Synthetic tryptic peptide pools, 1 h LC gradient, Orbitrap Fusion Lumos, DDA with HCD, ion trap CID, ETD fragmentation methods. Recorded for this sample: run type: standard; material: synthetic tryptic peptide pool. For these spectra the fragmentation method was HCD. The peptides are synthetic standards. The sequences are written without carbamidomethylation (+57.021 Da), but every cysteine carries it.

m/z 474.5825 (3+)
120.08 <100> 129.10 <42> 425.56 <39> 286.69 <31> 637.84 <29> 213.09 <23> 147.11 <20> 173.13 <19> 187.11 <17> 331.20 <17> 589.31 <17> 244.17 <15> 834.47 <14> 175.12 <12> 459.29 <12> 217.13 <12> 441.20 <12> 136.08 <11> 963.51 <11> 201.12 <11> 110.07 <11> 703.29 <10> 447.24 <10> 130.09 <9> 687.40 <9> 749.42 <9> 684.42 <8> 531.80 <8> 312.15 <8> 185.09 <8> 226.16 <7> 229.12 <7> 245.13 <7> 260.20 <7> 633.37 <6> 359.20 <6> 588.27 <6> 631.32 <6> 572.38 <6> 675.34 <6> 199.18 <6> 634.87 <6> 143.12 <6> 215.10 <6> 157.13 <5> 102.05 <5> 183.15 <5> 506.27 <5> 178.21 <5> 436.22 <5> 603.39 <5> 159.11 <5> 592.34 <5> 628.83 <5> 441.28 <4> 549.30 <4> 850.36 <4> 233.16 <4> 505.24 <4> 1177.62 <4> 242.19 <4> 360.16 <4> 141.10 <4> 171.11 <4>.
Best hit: FPDVEFDIKSPK
Est. probability: 0.99
Also possible: none close
Modifications: none; Mass error: +1.3 ppm; Explained intensity: 74%; Bond coverage: 11 of 11; Precursor neutral mass: 1420.726 Da; Specificity: one end was not made by the enzyme; Order not fixed by the main ion series: none
Fragment assignments: 102.05 -> imm E | 120.08 -> imm F | 129.10 -> y1-H2O | 130.09 -> y1-NH3 | 147.11 -> y1 | 185.09 -> int SP | 187.11 -> int DV-CO | 201.12 -> int VE-CO | 213.09 -> int PD | 215.10 -> int DV | 217.13 -> a2 | 226.16 -> y2-H2O | 229.12 -> int VE | 242.19 -> int IK | 244.17 -> y2 | 245.13 -> b2 | 286.69 -> y5^2 | 312.15 -> int PDV | 331.20 -> y3 | 360.16 -> b3 | 425.56 -> y11^3 | 441.20 -> int PDVE | 441.28 -> y4-H2O | 459.29 -> y4 | 531.80 -> y9^2 | 572.38 -> y5 | 588.27 -> b5 | 589.31 -> y10^2 | 628.83 -> y11-H2O^2 | 637.84 -> y11^2 | 687.40 -> y6 | 703.29 -> int PDVEFD | 834.47 -> y7 | 850.36 -> b7 | 963.51 -> y8